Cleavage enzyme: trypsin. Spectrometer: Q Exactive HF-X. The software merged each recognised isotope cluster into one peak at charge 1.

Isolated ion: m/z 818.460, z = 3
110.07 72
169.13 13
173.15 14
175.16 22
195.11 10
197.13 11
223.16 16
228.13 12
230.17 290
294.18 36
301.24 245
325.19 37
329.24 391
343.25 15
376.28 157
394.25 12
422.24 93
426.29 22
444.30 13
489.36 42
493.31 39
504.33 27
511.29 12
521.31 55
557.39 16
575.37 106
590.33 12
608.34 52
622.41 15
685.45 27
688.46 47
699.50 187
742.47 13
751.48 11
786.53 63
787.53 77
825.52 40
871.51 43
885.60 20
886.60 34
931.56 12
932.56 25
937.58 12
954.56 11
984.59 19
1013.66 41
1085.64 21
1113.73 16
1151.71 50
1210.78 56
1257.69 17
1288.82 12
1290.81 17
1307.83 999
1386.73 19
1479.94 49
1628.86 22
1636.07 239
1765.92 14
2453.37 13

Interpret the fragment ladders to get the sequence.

Since the precursor at m/z 818.460 has charge 3+, its neutral mass is 2452.358 Da.

In the y series, reading runs from the C-terminus and begins at water plus a proton (19.018):
y1 376.28: +357.26 = K(+229.16)
y2 504.33: +128.05 = Q
y3 575.37: +71.04 = A
y4 688.46: +113.09 = L/I
y5 825.52: +137.06 = H
y6 954.56: +129.04 = E
Spacing between the final y ion and MH+: 1498.81 = unidentified residues

b series, read from the N-terminus, starting from a proton (1.007):
b1 343.25: +342.24 = L/I with the terminal +229.16
b2 444.30: +101.05 = T
b3 557.39: +113.09 = L/I
b4 685.45: +128.06 = Q
b5 742.47: +57.02 = G
b6 871.51: +129.04 = E
b7 984.59: +113.08 = L/I
b8 1085.64: +101.05 = T
b10 1257.69: +172.05 = a gap (could be D + G, in either order)
b11 1386.73: +129.04 = E
b13 1628.86: +242.13 = a gap (could be E + L/I, in either order)
b14 1765.92: +137.06 = H

Across the two ladders, b 1386.73 to the complement of y 954.56: 113.08 = L/I

These singly charged ions give only part of the sequence: (+229.16)-LTLQGELT<gap 172.05>ELEHLAQK(+229.16). Mass does not tell L from I, so L stands for either.

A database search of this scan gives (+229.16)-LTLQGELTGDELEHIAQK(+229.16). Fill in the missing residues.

172.05 Da is GD, whose residues add up to 172.048.
Total: 2452.358 Da calculated, 2452.358 Da from the precursor.

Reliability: very high
Fragment matches: 110.07 imm(H) | 230.17 whole tag | 343.25 b(1) | 376.28 y(1) | 426.29 b(2)-H2O | 444.30 b(2) | 504.33 y(2) | 557.39 b(3) | 575.37 y(3) | 590.33 y(8)-NH3++ | 685.45 b(4) | 688.46 y(4) | 742.47 b(5) | 825.52 y(5) | 871.51 b(6) | 954.56 y(6) | 984.59 b(7) | 1085.64 b(8) | 1257.69 b(10) | 1386.73 b(11) | 1628.86 b(13) | 1765.92 b(14) | 2453.37 precursor